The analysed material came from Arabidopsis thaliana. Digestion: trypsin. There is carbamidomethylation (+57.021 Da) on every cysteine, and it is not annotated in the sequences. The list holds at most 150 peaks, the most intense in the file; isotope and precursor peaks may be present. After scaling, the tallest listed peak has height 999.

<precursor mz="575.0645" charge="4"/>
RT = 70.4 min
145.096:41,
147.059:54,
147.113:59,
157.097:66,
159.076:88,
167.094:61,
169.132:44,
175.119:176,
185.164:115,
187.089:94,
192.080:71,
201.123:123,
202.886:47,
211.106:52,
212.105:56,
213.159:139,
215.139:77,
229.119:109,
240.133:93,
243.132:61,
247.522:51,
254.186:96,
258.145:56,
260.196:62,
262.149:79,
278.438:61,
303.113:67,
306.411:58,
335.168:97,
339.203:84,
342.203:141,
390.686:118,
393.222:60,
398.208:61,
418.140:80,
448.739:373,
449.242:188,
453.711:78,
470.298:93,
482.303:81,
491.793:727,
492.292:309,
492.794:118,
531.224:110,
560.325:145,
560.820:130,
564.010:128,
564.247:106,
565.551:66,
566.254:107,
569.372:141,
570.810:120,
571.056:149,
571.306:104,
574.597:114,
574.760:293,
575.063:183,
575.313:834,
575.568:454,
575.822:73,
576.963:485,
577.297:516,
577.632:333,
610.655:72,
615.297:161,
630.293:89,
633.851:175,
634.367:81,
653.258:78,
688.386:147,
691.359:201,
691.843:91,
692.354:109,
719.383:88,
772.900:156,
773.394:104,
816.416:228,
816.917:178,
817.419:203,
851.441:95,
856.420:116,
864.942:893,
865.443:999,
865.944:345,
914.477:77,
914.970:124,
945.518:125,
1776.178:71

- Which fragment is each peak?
  y1: 175.119
y9^2+: 491.793
y10^2+: 560.325
y11^2+: 633.851
y13^2+: 772.900
y14^2+: 816.416
y15^2+: 864.942
y15^3+: 576.963
y16^2+: 914.477
b2: 258.145
b4: 470.298
b2-H2O: 240.133
b3-H2O: 339.203
parent-NH3^4+: 570.810
parent^4+: 575.063
int(VI-CO): 185.164
int(EV-CO): 201.123
int(EV-H2O): 211.106
int(VI): 213.159
int(EV): 229.119
int(EVI): 342.203
y9^2+ 13C: 492.292
y9^2+ 13C2: 492.794
parent-NH3^4+ 13C: 571.056
parent-NH3^4+ 13C2: 571.306
y15^3+ 13C: 577.297
y15^3+ 13C2: 577.632
y14^2+ 13C: 816.917
y14^2+ 13C2: 817.419
y15^2+ 13C: 865.443
y15^2+ 13C2: 865.944

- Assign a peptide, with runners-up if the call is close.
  {"KEVIVPSYDFHPIRPTTAAR": "99%"}

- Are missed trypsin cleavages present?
  missed=1; after K1.

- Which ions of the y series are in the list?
  y1, y9, y10, y11, y13, y14, y15 and y16.

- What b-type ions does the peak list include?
  b2 and b4.